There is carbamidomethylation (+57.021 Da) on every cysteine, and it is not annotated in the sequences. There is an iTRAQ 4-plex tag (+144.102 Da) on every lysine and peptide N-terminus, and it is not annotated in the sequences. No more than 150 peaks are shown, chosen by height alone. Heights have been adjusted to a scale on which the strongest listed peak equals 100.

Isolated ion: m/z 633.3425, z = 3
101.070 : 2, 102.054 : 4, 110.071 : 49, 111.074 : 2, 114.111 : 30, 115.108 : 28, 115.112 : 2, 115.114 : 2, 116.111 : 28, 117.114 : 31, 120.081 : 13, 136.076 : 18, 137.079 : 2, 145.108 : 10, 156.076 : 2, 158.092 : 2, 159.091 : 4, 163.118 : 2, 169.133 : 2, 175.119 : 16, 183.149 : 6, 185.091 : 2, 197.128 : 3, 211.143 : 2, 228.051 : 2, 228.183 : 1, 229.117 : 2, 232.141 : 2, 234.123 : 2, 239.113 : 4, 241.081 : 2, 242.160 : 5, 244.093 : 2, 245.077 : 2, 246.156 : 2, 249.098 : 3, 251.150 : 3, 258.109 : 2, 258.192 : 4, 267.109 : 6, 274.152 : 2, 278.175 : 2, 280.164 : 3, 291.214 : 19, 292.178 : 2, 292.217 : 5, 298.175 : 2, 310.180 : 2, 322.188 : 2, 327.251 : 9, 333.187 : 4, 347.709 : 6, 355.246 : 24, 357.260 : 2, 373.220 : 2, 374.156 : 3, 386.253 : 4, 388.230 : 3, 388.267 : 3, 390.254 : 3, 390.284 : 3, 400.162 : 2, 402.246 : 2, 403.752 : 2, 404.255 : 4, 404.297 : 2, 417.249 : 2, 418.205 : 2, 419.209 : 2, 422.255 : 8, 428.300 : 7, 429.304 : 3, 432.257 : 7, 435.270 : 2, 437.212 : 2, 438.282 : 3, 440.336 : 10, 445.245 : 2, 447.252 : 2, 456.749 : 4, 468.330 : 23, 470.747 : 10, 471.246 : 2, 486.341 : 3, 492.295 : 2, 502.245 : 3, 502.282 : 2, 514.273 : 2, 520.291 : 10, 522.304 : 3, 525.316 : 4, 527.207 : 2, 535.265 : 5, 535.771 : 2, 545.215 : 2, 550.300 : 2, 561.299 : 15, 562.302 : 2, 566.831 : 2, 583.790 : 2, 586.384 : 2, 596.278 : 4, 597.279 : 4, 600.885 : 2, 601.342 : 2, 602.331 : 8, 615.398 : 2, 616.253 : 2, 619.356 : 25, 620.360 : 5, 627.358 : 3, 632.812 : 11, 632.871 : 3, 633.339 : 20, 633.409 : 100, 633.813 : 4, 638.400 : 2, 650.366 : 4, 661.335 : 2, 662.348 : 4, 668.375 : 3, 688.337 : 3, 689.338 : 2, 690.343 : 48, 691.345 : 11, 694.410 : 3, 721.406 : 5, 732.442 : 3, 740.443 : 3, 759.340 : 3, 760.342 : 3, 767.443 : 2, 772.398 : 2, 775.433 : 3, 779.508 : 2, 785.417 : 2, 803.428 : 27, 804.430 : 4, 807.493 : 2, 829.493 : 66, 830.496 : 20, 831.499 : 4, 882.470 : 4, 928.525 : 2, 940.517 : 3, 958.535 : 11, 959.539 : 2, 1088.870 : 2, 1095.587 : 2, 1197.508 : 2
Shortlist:
- STVEELHEPIPSLFR (0.99)
Modified residues: only the fixed ones; Elemental formula: C83[13C]3H136N21[15N]O26; Calculated monoisotopic mass: 1897.0067 Da; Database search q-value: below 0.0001
What each peak is: 829.493 [y7] | 110.071 [immonium H] | 690.343 [b5] | 117.114 [reporter ion] | 114.111 [reporter ion] | 115.108 [reporter ion] | 116.111 [reporter ion] | 803.428 [b6] | 619.356 [y5] | 633.339 [p^3+] | 830.496 [y7 M+1] | 175.119 [y1] | 561.299 [b4] | 120.081 [immonium F] | 691.345 [b5 M+1] | 958.535 [y8] | 145.108 [intact tag] | 470.747 [b7^2+] | 602.331 [y5-17] | 432.257 [b3] | 183.149 [PI-28 internal] | 267.109 [HE internal] | 620.360 [y5 M+1] | 535.265 [b8^2+] | 804.430 [b6 M+1] | 239.113 [HE-28 internal] | 102.054 [immonium E] | 333.187 [b2] | 662.348 [a5] | 831.499 [y7 M+2] | 251.150 [LH internal] | 280.164 [IPS-18 internal] | 940.517 [y8-18] | 732.442 [y6] | 775.433 [a6] | 249.098 [HE-18 internal] | 522.304 [y4] | 298.175 [IPS internal] | 445.245 [PSLF internal] | 959.539 [y8 M+1] | 211.143 [PI internal] | 583.790 [b9^2+] | 1095.587 [y9] | 232.141 [b1] | 785.417 [b6-18] | 185.091 [PS internal] | 435.270 [y3] | 322.188 [y2] | 601.342 [y5-18] | 562.302 [b4 M+1] | 115.114 [reporter ion] | 471.246 [VEEL internal] | 229.117 [VE internal] | 535.771 [b8^2+ M+1] | 115.112 [reporter ion] | 158.092 [y1-17] | 310.180 [y5^2+] | 111.074 [immonium H M+1]

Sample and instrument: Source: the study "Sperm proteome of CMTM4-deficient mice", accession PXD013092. Sample organism: Mus musculus. Recorded for this sample: material: sperm; itraq mix: Cmtm4 knockout and wild type. Digested with trypsin. Run on Q Exactive.